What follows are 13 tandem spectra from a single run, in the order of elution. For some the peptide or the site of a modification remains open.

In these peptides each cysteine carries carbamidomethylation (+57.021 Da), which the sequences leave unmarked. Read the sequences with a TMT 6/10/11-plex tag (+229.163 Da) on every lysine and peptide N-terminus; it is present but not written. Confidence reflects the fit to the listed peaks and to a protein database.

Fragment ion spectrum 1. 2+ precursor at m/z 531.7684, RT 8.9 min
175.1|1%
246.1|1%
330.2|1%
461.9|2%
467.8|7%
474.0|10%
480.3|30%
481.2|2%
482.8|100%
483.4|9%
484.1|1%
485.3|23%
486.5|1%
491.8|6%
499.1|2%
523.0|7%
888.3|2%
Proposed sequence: VSS[+79.9663]PHAR
How sure: 95%
Alternative assignments: VS[+79.9663]SPHAR (5%)
These differ only in where the modification sits.
Molecular formula: C39[13C]4H73N13[15N]O15P; Calculated mass: 1061.5222 Da; Explained intensity: 81%; Source protein: Chondroitin sulfate proteoglycan 5 (Cspg5, Q71M36); Observed mass: 1061.522 Da
Annotation for the first candidate: {"y(1)": 175.1, "y(2)": 246.1, "y(4)": 480.3, "y(4) 13C": 481.2, "precursor-H3PO4²⁺": 482.8, "b(3)-H3PO4": 485.3, "b(3)-H3PO4 13C": 486.5, "precursor-H2O²⁺": 523.0, "b(6)": 888.3}

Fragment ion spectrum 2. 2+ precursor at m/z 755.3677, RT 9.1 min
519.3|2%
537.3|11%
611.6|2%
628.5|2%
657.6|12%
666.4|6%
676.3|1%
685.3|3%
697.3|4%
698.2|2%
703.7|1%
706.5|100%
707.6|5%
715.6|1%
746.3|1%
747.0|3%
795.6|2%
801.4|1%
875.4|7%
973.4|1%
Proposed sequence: RRS[+79.9663]PS[+79.9663]PPPAR
How sure: 60%
Observed mass: 1508.721 Da
Annotation: {"y(5)": 537.3, "b(3)-H3PO4": 611.6, "precursor-H3PO4²⁺": 706.5, "b(5)-H3PO4": 875.4, "b(5)": 973.4}

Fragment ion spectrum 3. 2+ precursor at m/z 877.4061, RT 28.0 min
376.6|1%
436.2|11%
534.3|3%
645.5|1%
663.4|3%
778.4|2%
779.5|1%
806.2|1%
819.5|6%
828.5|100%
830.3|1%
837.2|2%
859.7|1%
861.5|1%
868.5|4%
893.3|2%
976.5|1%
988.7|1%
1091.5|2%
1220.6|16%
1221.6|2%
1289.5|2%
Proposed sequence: HS[+79.9663]PTEDDESAK
How sure: 99%
Molecular formula: C64[13C]8H115N16[15N]2O30P; Calculated mass: 1752.7973 Da; Explained intensity: 86%; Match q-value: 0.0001; Source protein: Microtubule-associated protein 1B (Map1b, P14873); Observed mass: 1752.798 Da
Annotation: {"b(2)-H3PO4": 436.2, "y(4)": 663.4, "y(5)": 778.4, "y(5) 13C": 779.5, "precursor-H3PO4²⁺": 828.5, "b(5)": 861.5, "precursor-H2O²⁺": 868.5, "b(6)": 976.5, "b(7)": 1091.5, "y(9) or b(8)": 1220.6}

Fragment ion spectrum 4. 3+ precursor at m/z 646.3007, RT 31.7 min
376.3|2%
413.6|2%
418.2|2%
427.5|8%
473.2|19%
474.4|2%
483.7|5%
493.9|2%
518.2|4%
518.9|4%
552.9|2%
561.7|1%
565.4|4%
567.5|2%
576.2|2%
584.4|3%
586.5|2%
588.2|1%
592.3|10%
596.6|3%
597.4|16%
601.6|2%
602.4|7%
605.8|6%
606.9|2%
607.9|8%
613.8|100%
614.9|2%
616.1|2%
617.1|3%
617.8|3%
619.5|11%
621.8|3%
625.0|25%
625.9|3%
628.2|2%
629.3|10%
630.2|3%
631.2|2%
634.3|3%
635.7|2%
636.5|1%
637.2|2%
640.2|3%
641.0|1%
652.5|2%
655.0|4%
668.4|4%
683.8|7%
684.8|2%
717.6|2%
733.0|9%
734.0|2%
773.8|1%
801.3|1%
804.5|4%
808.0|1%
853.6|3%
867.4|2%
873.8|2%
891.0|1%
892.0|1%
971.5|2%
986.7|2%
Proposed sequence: M[+15.9949]HDSHLS[+79.9663]SDEPK
How sure: 95%
Molecular formula: C72[13C]8H128N19[15N]2O30PS; Calculated mass: 1935.8803 Da; Explained intensity: 51%; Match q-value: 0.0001; Source protein: Excitatory amino acid transporter 2 (Slc1a2, P43006); Observed mass: 1935.880 Da
Annotation: {"y(2)": 473.2, "y(7)-H3PO4²⁺": 493.9, "y(3)-H2O": 584.4, "precursor-H3PO4³⁺": 613.8, "b(9)-H3PO4²⁺": 619.5, "b(3)": 629.3, "b(3) 13C": 630.2, "y(9)²⁺": 655.0, "b(9)²⁺": 668.4, "b(10)-H3PO4²⁺": 683.8, "b(10)²⁺": 733.0, "y(5)": 804.5, "b(5)": 853.6}

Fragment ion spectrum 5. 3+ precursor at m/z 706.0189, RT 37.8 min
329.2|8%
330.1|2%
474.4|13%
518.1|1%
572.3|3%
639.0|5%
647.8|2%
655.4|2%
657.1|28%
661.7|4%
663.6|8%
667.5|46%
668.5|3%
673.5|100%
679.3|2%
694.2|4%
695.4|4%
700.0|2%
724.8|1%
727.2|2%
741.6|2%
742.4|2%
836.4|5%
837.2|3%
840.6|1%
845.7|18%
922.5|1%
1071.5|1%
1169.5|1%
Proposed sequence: KSTGDSQNLGSSS[+79.9663]PGR
How sure: 70%
Alternative assignments: KSTGDSQNLGS[+79.9663]SSPGR (10%); KSTGDSQNLGSS[+79.9663]SPGR (10%)
These differ only in where the modification sits.
Source protein: Growth arrest-specific protein 7 (Gas7, Q60780); Observed mass: 2115.035 Da
Annotation for the first candidate: {"y(3)": 329.2, "b(5)²⁺": 474.4, "y(6)-H3PO4": 572.3, "b(8)²⁺": 639.0, "precursor-H3PO4³⁺": 673.5, "y(8)-H3PO4": 742.4, "b(13)-H3PO4²⁺": 845.7, "y(11)-H3PO4": 1071.5, "y(11)": 1169.5}

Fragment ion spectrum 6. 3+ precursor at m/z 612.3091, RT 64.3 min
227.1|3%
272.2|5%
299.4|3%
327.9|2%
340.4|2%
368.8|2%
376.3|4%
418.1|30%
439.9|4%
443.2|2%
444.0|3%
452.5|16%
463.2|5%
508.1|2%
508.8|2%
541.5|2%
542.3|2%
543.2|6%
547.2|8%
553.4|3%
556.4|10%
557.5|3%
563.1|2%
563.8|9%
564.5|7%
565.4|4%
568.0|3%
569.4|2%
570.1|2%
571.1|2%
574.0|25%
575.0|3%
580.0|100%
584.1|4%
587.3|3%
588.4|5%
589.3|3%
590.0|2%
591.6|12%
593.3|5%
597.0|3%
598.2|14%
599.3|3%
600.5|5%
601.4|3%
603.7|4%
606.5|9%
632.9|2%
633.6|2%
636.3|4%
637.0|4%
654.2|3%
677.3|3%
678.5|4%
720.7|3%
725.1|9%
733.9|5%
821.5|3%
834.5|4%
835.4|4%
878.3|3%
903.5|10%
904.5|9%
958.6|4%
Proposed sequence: RST[+79.9663]PT[+79.9663]PELTSK
How sure: 80%
Alternative assignments: RS[+79.9663]TPT[+79.9663]PELTSK (20%)
These differ only in where the modification sits.
Source protein: SH3-containing GRB2-like protein 3-interacting protein 1 (Sgip1, Q8VD37); Observed mass: 1833.905 Da
Annotation for the first candidate: {"b(5)-H3PO4²⁺": 418.1, "y(6)²⁺": 452.5, "y(2)": 463.2, "y(3)-NH3": 547.2, "b(3)-H3PO4": 556.4, "b(3)-H3PO4 13C": 557.5, "y(3)": 564.5, "b(8)-H3PO4²⁺": 587.3, "y(8)²⁺": 591.6, "precursor-H2O³⁺": 606.5, "b(3)": 654.2, "y(4)": 677.3, "y(10)²⁺": 725.1, "y(6)": 903.5}

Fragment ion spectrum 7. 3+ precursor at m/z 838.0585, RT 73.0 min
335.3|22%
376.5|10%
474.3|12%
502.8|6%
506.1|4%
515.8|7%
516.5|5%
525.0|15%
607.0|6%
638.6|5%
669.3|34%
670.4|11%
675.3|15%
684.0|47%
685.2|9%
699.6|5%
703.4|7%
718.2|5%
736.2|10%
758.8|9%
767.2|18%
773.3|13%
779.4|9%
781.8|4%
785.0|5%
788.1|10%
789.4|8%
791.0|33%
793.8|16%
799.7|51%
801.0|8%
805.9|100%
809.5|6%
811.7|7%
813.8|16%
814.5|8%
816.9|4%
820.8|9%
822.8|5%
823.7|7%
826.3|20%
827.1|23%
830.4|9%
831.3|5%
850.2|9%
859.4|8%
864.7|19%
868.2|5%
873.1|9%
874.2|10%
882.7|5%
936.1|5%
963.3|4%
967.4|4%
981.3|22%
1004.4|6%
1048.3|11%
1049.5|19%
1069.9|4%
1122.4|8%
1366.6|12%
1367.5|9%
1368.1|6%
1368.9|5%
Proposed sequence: SRLT[+79.9663]PTT[+79.9663]PESSSTGTEDK
How sure: 30%
Alternative assignments: SRLT[+79.9663]PT[+79.9663]TPESSSTGTEDK (20%); S[+79.9663]RLTPTT[+79.9663]PESSSTGTEDK (10%)
These differ only in where the modification sits.
Observed mass: 2511.154 Da
Annotation for the first candidate: {"b(4)-H3PO4²⁺": 335.3, "y(1)": 376.5, "y(2)-NH3 or b(6)-H2O²⁺": 474.3, "b(7)-H3PO4²⁺": 525.0, "b(4)-H3PO4": 669.3, "b(4)-H3PO4 13C": 670.4, "y(11)²⁺": 684.0, "y(4)-H2O": 703.4, "precursor-H3PO4³⁺": 805.9, "b(5) or y(14)-H2O²⁺": 864.7, "b(13)²⁺": 868.2, "y(17)-H3PO4²⁺": 1049.5, "y(11)": 1366.6, "y(11) 13C": 1367.5}

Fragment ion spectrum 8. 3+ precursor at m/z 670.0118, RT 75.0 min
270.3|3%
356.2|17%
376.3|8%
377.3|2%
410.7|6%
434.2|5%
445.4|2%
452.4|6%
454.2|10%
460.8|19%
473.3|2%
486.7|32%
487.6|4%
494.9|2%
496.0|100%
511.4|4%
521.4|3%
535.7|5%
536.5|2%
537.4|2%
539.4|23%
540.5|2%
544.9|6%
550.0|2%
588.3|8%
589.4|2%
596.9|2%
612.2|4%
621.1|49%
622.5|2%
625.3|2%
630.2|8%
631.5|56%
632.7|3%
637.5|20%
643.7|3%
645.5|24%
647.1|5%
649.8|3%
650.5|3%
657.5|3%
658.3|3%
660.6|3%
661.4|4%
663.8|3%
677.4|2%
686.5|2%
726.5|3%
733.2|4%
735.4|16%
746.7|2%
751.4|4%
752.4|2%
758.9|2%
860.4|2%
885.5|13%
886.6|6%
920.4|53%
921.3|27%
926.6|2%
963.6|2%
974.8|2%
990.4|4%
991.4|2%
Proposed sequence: ATHPPSS[+79.9663]TPPNPLLNR
How sure: 50%
Alternative assignments: ATHPPSST[+79.9663]PPNPLLNR (40%); ATHPPS[+79.9663]STPPNPLLNR (10%)
These differ only in where the modification sits.
Source protein: Voltage-dependent L-type calcium channel subunit beta-1 (Cacnb1, Q8R3Z5); Observed mass: 2007.014 Da
Annotation for the first candidate: {"b(7)-H3PO4²⁺": 445.4, "y(8)²⁺": 460.8, "b(8)-H3PO4²⁺": 496.0, "b(3)": 539.4, "b(3) 13C": 540.5, "y(5)": 612.2, "precursor-H3PO4³⁺": 637.5, "b(11)-H3PO4²⁺": 649.8, "b(5)": 733.2, "y(13)²⁺": 735.4, "y(8)": 920.4, "y(8) 13C": 921.3, "b(8)-H3PO4": 990.4, "b(8)-H3PO4 13C": 991.4}

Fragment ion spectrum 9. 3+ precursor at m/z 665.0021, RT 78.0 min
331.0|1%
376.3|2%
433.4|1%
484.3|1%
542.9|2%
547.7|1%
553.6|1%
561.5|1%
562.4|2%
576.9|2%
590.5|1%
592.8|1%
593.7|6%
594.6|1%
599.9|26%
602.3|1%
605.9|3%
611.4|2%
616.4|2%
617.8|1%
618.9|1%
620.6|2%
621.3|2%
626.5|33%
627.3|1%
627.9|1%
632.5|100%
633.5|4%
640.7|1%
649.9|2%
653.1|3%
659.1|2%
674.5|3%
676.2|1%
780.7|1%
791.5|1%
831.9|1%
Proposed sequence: TPLS[+79.9663]NSRSS[+79.9663]LNAK
How sure: 20%
Alternative assignments: TPLSNS[+79.9663]RSS[+79.9663]LNAK (20%); T[+79.9663]PLSNSRSS[+79.9663]LNAK (15%); TPLSNS[+79.9663]RS[+79.9663]SLNAK (10%)
These differ only in where the modification sits.
Observed mass: 1991.984 Da
Annotation for the first candidate: {"y(7)²⁺": 542.9, "precursor-H3PO4³⁺": 632.5, "y(4)": 674.5}

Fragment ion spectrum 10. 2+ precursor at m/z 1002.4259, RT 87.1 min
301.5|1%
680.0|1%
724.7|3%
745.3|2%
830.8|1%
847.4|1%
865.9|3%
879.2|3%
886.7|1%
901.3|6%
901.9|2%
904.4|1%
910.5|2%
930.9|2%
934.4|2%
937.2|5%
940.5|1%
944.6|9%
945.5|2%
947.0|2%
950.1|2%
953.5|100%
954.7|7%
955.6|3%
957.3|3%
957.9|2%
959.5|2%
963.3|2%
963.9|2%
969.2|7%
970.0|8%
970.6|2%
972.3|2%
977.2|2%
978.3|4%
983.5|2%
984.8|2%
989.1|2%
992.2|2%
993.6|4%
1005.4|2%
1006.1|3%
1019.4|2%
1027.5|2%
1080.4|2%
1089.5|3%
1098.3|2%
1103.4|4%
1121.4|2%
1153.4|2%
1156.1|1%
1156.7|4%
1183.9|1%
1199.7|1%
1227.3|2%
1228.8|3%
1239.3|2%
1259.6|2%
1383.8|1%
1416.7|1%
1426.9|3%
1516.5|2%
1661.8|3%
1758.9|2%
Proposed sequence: VIENTDGS[+79.9663]EEEMDAR
How sure: 85%
Molecular formula: C74[13C]4H128N20[15N]O36PS; Calculated mass: 2002.8394 Da; Explained intensity: 46%; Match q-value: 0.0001; Source protein: Myosin-11 (Myh11, O08638); Observed mass: 2002.837 Da
Annotation: {"y(7)": 879.2, "b(6)": 901.3, "precursor-H3PO4²⁺": 953.5, "y(9)-H3PO4": 1005.4, "b(8)-H3PO4": 1027.5, "y(9)": 1103.4, "b(9)-H3PO4": 1156.7}

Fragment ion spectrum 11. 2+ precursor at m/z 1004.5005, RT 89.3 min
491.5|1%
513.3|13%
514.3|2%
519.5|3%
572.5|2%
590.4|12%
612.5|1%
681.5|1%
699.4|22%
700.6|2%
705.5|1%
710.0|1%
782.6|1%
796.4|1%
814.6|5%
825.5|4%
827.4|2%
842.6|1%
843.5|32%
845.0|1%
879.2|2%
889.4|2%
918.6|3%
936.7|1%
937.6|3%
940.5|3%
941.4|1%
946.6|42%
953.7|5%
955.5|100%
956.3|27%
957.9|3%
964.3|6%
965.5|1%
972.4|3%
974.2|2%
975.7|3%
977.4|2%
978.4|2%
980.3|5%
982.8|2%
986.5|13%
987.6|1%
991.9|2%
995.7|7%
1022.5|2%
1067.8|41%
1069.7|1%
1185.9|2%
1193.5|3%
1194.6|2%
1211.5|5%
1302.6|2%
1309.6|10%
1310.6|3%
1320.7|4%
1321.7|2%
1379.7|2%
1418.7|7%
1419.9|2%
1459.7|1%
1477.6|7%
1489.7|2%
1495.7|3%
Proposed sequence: TSTAPSS[+79.9663]PGVDSVPLQR
How sure: 80%
Alternative assignments: TSTAPS[+79.9663]SPGVDSVPLQR (15%)
These differ only in where the modification sits.
Source protein: Catenin delta-2 (Ctnnd2, O35927); Observed mass: 2006.986 Da
Annotation for the first candidate: {"y(4)": 513.3, "y(4) 13C": 514.3, "b(3)": 519.5, "b(4)": 590.4, "y(6)": 699.4, "y(7)": 814.6, "b(7)-H3PO4": 843.5, "b(8)-H3PO4": 940.5, "precursor-H3PO4²⁺": 955.5, "precursor-H2O²⁺": 995.7, "y(10)": 1067.8, "b(11)-H3PO4": 1211.5, "b(11)": 1309.6, "b(11) 13C": 1310.6, "y(13)-H3PO4": 1320.7, "y(13)": 1418.7, "y(13) 13C": 1419.9, "b(13)-H2O": 1477.6, "b(13)": 1495.7}

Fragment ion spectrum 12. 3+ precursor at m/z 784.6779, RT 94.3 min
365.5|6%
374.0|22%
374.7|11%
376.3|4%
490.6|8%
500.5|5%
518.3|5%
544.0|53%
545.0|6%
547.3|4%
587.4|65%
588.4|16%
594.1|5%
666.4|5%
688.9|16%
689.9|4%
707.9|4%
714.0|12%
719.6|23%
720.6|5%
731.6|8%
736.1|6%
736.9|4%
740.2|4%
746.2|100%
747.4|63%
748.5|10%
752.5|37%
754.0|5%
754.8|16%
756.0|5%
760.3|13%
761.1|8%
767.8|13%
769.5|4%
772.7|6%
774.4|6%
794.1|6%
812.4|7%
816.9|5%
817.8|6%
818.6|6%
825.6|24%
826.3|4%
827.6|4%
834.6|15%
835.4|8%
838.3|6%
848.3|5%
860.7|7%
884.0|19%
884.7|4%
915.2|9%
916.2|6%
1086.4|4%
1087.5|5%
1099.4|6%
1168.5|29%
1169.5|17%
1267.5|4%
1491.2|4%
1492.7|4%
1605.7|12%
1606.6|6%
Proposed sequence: SETS[+79.9663]SNPSS[+79.9663]PEICPNK
How sure: 40%
Alternative assignments: SETSS[+79.9663]NPSS[+79.9663]PEICPNK (25%); SETSSNPS[+79.9663]S[+79.9663]PEICPNK (15%)
These differ only in where the modification sits.
Observed mass: 2351.012 Da
Annotation for the first candidate: {"y(4)²⁺": 374.7, "y(1)": 376.3, "y(7)²⁺": 544.0, "b(3)": 547.3, "y(3)": 587.4, "y(3) 13C": 588.4, "y(10)²⁺": 719.6, "b(12)-H3PO4²⁺": 754.8, "y(11)-H2O²⁺ or y(11)-NH3²⁺": 767.8, "b(13)-H3PO4²⁺": 834.6, "b(6)": 915.2, "b(6) 13C": 916.2, "y(7)": 1086.4, "b(8)": 1099.4, "b(9)-H3PO4": 1168.5, "b(9)-H3PO4 13C": 1169.5, "b(11)": 1492.7, "b(12)": 1605.7, "b(12) 13C": 1606.6}

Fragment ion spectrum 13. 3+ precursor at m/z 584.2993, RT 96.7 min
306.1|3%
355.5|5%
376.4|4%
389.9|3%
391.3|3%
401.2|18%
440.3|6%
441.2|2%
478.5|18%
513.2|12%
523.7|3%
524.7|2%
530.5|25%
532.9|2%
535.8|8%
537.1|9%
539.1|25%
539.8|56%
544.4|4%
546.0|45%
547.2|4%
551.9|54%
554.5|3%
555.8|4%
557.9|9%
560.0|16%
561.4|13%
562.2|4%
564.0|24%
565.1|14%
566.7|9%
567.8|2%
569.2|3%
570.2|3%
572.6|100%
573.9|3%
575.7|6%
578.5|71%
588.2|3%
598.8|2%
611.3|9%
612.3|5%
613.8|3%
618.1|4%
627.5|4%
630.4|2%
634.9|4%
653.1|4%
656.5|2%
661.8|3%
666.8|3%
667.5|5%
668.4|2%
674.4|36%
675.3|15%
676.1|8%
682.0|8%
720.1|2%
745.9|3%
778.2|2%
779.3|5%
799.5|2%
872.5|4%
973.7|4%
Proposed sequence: LETTPTTS[+79.9663]PLPER
How sure: 90%
Molecular formula: C70[13C]4H125N17[15N]O28P; Calculated mass: 1749.8753 Da; Explained intensity: 40%; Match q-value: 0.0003; Source protein: Leucine-rich repeat-containing protein 7 (Lrrc7, Q80TE7); Observed mass: 1749.876 Da
Annotation: {"y(6)²⁺": 389.9, "y(7)-H3PO4²⁺": 391.3, "y(3)": 401.2, "y(7)²⁺": 440.3, "b(7)-H2O²⁺": 478.5, "y(9)-H2O²⁺": 530.5, "y(9)²⁺": 539.1, "precursor-H3PO4³⁺": 551.9, "precursor-H2O³⁺": 578.5, "y(5)": 611.3, "y(5) 13C": 612.3, "b(4)": 674.4, "b(4) 13C": 675.3, "y(6)": 778.2, "b(6)": 872.5, "b(7)": 973.7}

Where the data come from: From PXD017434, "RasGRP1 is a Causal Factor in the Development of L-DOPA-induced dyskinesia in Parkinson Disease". Source species: Mus musculus. Experimental condition: material: striatum; treatment: L-DOPA; extract: phosphopeptide enrichment (Fe-NTA). Digestion protease: trypsin. Tandem mass spectra were obtained on Orbitrap Fusion by means of CID fragmentation. Expect fragment mass errors of up to 0.5 m/z.